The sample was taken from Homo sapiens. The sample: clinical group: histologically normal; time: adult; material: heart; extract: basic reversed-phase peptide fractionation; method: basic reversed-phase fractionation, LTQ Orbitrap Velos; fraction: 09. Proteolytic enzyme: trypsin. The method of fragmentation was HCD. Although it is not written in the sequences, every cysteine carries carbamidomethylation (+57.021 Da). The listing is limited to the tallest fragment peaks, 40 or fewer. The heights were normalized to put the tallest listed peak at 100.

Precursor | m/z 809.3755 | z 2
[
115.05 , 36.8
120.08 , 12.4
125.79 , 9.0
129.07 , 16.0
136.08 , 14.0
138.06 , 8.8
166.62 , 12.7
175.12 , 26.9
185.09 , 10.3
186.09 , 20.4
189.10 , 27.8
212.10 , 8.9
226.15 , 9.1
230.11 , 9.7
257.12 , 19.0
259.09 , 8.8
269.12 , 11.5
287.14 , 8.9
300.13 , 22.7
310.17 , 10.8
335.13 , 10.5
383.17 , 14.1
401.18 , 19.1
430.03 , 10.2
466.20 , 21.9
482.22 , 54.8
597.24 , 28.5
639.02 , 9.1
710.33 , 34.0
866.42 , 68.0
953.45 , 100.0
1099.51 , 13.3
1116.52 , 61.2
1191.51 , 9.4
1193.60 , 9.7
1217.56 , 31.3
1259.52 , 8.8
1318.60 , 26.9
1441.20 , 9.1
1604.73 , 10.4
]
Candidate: (carb)-AGQTTYSGVIDCFR
How sure: 99%
Mods: carbamylation on the N-terminus; Theoretical neutral mass: 1616.7253 Da; Matched intensity: 71%; Cleavages seen: 10 of 13; Precursor neutral mass: 1616.736 Da; Order taken from the database: G2-Q3, G8-V9, C12-F13
Labelled peaks:
- 115.05: b1
- 120.08: F immonium
- 136.08: Y immonium
- 175.12: y1
- 186.09: internal GQ
- 212.10: internal QT-H2O
- 230.11: internal QT
- 269.12: internal GQT-H2O
- 287.14: internal GQT
- 300.13: b3
- 383.17: b4-H2O
- 401.18: b4
- 482.22: y3
- 597.24: y4
- 710.33: y5
- 866.42: y7
- 953.45: y8
- 1116.52: y9
- 1217.56: y10
- 1318.60: y11